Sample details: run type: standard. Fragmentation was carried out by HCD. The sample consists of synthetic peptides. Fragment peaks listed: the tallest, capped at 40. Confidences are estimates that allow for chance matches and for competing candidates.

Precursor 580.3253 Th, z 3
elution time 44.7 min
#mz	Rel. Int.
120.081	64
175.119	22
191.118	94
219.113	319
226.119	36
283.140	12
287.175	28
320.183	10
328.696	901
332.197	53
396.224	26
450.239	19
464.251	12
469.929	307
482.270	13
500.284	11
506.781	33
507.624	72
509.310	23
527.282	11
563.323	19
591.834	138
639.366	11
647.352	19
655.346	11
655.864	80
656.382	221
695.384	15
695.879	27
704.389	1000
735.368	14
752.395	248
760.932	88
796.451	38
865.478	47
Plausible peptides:
1. FALPQGLLAGDPRVER (confidence 99%)
Modifications: none
Theoretical neutral mass: 1737.9526 Da
Assignments: y13++ = 704.39; y5++ = 328.70; b2 = 219.11; y13+++ = 469.93; y5 = 656.38; y11++ = 591.83; a2 = 191.12; y14++ = 760.93; y12++ = 655.86; y14+++ = 507.62; immonium F = 120.08; b3 = 332.20; y15++ = 796.45; internal-PQ = 226.12; y9++ = 506.78; y13-NH3++ = 695.88; internal-LPQG = 396.22; internal-PQGLL = 509.31; y1 = 175.12; y12-NH3++ = 647.35; y10++ = 563.32; y8++ = 450.24; y13-H2O++ = 695.38; internal-PRVE = 482.27; internal-PQG = 283.14; y5-NH3++ = 320.18